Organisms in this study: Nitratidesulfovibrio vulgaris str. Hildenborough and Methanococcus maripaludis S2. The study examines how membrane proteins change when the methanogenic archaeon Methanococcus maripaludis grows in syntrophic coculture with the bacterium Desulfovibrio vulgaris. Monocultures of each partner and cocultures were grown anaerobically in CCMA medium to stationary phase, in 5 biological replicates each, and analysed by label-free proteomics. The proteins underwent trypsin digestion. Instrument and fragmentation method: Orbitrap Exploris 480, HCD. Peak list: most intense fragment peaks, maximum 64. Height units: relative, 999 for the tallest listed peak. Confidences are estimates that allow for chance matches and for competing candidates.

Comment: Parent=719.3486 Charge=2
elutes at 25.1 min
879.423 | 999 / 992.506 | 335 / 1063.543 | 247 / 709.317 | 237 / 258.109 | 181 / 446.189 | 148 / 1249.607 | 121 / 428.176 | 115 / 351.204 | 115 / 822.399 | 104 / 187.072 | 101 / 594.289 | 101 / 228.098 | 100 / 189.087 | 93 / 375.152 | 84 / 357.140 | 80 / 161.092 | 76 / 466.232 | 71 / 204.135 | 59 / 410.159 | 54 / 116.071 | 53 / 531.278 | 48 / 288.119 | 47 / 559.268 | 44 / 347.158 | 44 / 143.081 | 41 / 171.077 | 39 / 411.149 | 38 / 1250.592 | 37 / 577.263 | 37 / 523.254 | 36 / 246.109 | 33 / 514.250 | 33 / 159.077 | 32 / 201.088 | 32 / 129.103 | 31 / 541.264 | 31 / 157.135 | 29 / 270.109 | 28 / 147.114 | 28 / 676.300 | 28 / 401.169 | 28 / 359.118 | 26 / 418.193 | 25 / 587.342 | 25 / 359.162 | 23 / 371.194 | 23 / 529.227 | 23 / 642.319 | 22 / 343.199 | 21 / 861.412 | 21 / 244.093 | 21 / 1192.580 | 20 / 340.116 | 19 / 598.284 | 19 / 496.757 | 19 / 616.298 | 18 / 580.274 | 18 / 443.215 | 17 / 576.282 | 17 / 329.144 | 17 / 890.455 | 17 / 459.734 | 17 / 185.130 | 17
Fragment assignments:
- y8, 879.423
- y9, 992.506
- y10, 1063.543
- y6, 709.317
- int. GEA, 258.109
- b5, 446.189
- y12, 1249.607
- b5-H2O, 428.176
- y3, 351.204
- y7, 822.399
- int. GE, 187.072
- y5, 594.289
- b3-H2O, 228.098
- b2, 189.087
- b4, 375.152
- b4-H2O, 357.140
- a2, 161.092
- y4, 466.232
- y2, 204.135
- a6, 531.278
- int. TGE, 288.119
- b6, 559.268
- a4, 347.158
- b2-H2O, 171.077
- y5-NH3, 577.263
- b3, 246.109
- int. TG, 159.077
- int. EA, 201.088
- y1-H2O, 129.103
- b6-H2O, 541.264
- int. AI-CO, 157.135
- int. TGE-H2O, 270.109
- y1, 147.114
- int. DQD, 359.118
- a5, 418.193
- int. GEAI, 371.194
- y8-H2O, 861.412
- int. DQ, 244.093
- y11, 1192.580
- b7-H2O, 598.284
- y9(2+), 496.757
- b7, 616.298
- y5-H2O, 576.282
- int. AI, 185.130
Match: STGEAIGIDQDFGK (0.99)
Modified residues: none; Elemental formula: C61H96N16O24; Calculated monoisotopic mass: 1436.6783 Da; Error: +3.0 ppm; Matched intensity: 88%; Bonds covered: 12 of 13; Source protein: Carbamoyl phosphate synthase large chain (carB, Q6LYH8); Species: Methanococcus maripaludis; Measured neutral mass: 1436.683 Da